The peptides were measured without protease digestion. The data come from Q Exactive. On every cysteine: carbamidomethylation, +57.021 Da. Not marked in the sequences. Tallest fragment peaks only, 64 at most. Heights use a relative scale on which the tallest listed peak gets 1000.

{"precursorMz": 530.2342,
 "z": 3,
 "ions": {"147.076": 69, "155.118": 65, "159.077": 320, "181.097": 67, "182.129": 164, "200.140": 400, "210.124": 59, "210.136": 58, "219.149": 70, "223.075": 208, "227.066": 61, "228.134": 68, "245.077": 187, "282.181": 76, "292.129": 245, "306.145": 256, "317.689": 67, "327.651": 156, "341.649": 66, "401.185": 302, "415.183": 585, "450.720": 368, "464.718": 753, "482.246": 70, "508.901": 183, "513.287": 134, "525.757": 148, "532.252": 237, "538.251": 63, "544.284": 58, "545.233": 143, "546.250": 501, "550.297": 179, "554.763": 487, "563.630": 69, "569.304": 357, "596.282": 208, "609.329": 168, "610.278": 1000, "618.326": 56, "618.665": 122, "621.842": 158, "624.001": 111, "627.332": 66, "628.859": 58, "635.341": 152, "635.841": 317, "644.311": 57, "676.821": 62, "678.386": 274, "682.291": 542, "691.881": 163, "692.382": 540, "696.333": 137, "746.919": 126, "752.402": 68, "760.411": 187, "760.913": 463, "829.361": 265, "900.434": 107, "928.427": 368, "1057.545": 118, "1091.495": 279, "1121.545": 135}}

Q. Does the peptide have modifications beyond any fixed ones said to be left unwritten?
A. Yes, this peptide carries oxidation on M12.

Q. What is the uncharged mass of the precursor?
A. Neutral mass: 1587.681 Da; formula: (m/z − 1.00728) × 3.

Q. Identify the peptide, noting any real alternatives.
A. GDSERHFVYQFM(+15.99)G
Confidence in the match: firm, 99%

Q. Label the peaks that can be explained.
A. 159.077 y2-CH4SO; 223.075 y2; 306.145 y3-CH4SO; 341.649 b6²⁺; 415.183 b7²⁺; 464.718 b8²⁺; 508.901 prec-CH4SO³⁺; 545.233 b5; 546.250 b9²⁺; 610.278 b10²⁺; 682.291 b6; 696.333 y6-CH4SO; 829.361 b7; 900.434 a8; 928.427 b8; 1091.495 b9

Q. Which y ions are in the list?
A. y2.

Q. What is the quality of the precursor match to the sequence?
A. A theoretical m/z of 530.2332 puts the error at +2.0 ppm.

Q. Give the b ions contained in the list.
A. b5, b6, b7, b8, b9 and b10.

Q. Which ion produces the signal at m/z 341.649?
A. The ion observed at m/z 341.649 is b6²⁺. It represents the first 6 residues (GDSERH), charge 2+.